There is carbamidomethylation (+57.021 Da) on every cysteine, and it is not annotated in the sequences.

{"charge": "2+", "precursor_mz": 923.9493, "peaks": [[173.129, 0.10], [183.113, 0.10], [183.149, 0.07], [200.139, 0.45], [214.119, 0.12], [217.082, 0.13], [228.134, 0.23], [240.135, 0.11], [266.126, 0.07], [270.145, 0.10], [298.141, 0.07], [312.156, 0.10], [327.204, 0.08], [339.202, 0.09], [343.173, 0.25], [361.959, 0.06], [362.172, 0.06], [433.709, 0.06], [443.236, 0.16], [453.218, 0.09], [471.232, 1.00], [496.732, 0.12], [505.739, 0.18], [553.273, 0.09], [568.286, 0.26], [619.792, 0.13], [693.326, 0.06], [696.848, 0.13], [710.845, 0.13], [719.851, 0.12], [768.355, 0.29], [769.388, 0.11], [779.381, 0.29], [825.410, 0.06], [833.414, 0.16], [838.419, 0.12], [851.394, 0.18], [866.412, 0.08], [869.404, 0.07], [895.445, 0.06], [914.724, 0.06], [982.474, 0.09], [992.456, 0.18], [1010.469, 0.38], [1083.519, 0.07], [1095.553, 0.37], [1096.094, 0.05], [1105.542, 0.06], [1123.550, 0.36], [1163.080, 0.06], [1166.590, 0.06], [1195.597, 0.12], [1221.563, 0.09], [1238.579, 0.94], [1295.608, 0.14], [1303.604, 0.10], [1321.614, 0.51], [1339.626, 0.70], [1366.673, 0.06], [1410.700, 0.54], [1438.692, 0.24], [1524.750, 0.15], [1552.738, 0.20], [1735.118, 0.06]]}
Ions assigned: 343.173 b3+ +ARD | 471.232 b4+ +Q | 568.286 b5+ +P | 779.381 b7+ +PN | 866.412 b8+ +S | 433.709 b8++ | 1010.469 b10+ +GS | 505.739 b10++ | 1123.550 b11+ +L | 1238.579 b12+ +D | 619.792 b12++ | 1339.626 b13+ +T | 1438.692 b14+ +V | 719.851 b14++ | 1552.738 b15+ +N | 833.414 b16++ +L | 453.218 b4-H2O+ | 992.456 b10-H2O+ | 496.732 b10-H2O++ | 1105.542 b11-H2O+ | 553.273 b11-H2O++ | 1321.614 b13-H2O+ | 710.845 b14-H2O++ | 768.355 b15-NH3++ | 443.236 a4+ | 838.419 a8+ | 982.474 a10+ | 1095.553 a11+ | 1410.700 a14+ | 1524.750 a15+ | 200.139 internal NL-CO | 214.119 internal VN | 217.082 internal DT | 228.134 internal NL | 327.204 internal VNL
Suggested sequence: ARDQPPNSGSLDTVNLY
Estimated probability: 0.99
Could also be: none close
Formula: C78H123N23O29
Precursor error: -0.9 ppm
Share of listed intensity explained: 79%
Bond coverage: 12 of 16
Observed mass: 1845.884 Da

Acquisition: The sample originates from Caenorhabditis elegans. Protein digestion was performed with chymotrypsin.